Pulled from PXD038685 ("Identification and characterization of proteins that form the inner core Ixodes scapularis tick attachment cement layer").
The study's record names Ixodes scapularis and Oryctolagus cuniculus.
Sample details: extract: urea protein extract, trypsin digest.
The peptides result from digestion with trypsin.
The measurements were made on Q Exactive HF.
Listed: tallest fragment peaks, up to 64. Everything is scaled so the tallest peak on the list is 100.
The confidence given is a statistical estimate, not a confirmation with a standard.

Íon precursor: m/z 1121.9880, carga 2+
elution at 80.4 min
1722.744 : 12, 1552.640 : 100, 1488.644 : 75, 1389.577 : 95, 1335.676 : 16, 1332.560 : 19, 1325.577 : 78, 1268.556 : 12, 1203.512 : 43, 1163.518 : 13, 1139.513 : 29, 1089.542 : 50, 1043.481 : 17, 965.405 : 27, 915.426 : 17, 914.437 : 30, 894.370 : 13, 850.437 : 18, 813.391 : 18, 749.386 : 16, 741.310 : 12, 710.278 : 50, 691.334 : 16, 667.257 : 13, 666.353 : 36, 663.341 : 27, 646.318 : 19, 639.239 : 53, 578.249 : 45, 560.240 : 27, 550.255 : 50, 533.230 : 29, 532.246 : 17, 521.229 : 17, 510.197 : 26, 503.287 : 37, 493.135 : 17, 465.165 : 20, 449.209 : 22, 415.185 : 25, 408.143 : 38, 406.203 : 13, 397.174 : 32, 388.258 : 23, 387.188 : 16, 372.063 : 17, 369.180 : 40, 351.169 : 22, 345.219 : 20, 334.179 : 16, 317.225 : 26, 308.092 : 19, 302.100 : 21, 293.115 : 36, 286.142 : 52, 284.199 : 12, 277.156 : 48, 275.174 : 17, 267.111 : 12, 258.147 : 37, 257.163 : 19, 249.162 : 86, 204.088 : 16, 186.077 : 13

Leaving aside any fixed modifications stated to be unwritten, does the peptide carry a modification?
Yes; carbamidomethylation on C10 and oxidation on M13.

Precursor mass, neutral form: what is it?
2241.961 Da, found by subtracting 1.00728 from the m/z and multiplying the difference by 2.

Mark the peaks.
249.162 is a2; 257.163 is y2-H2O; 258.147 is y2-NH3; 275.174 is y2; 277.156 is b2; 286.142 is int. DGI; 302.100 is int. EDG; 334.179 is int. GIY; 388.258 is y3; 406.203 is b3; 408.143 is int. YED; 415.185 is int. EDGI; 449.209 is int. DGIY; 465.165 is int. YEDG; 503.287 is y4; 521.229 is b4; 550.255 is a5; 560.240 is b5-H2O; 578.249 is b5; 663.341 is a6; 666.353 is y5; 691.334 is b6; 749.386 is y6-CH4SO; 813.391 is y6; 850.437 is y7-CH4SO; 914.437 is y7; 1043.481 is y8; 1139.513 is y9-CH4SO; 1203.512 is y9; 1268.556 is y10-CH4SO; 1325.577 is y11-CH4SO; 1332.560 is y10; 1389.577 is y11; 1488.644 is y12-CH4SO; 1552.640 is y12; 1722.744 is y14

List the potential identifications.
IYEDGIYGEC(cam)ETM(ox)YDIQK (confidence 99%)

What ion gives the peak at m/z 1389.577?
It is y11 at m/z 1389.577: the last 11 residues (GECETMYDIQK), charge 1+.